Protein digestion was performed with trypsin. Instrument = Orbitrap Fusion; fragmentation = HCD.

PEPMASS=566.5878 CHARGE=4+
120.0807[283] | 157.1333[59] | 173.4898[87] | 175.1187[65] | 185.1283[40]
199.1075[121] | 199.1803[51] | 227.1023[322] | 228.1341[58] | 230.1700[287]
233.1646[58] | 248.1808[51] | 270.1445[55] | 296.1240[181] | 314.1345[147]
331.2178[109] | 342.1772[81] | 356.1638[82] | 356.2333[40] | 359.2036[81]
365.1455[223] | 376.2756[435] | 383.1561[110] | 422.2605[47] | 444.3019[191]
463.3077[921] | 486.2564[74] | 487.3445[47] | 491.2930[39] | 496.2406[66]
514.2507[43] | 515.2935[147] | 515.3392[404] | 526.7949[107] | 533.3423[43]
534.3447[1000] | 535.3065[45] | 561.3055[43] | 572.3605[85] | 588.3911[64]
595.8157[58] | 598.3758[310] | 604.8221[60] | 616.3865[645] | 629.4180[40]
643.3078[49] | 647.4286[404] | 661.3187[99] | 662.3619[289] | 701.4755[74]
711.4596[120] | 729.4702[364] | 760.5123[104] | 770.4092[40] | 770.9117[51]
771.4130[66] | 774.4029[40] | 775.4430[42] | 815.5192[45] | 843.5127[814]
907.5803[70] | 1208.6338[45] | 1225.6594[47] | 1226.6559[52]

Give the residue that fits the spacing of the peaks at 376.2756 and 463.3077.
The observed gap, 87.0321, agrees with the residue mass of serine (S), 87.0320.

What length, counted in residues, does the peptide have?
Number of residues: 17.

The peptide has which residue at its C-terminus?
Lysine (K)

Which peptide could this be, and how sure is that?
[+229.1629]-TLATLNPESSLFIIASK[+229.1629], 0.99

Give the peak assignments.
534.3447	y3
463.3077	y2
843.5127	b6
616.3865	b4
376.2756	y1
515.3392	b3
647.4286	y4
729.4702	b5
227.1023	internal PE
598.3758	b4-H2O
230.1700	tag ion
120.0807	immonium F
444.3019	b2
296.1240	internal PES-H2O
314.1345	internal PES
199.1075	internal PE-CO
711.4596	b5-H2O
331.2178	b1
760.5123	y5
661.3187	internal PESSLF
701.4755	a5
907.5803	y6
588.3911	a4
157.1333	internal LA-CO
228.1341	internal LN
1226.6559	b10-NH3
487.3445	a3
1225.6594	b10-H2O
815.5192	a6
514.2507	internal PESSL
629.4180	y4-H2O
185.1283	internal LA

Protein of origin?
Glucose-6-phosphate isomerase (GPI, P08059), residues 195 to 211 (not unique: other genes encoding it, 1).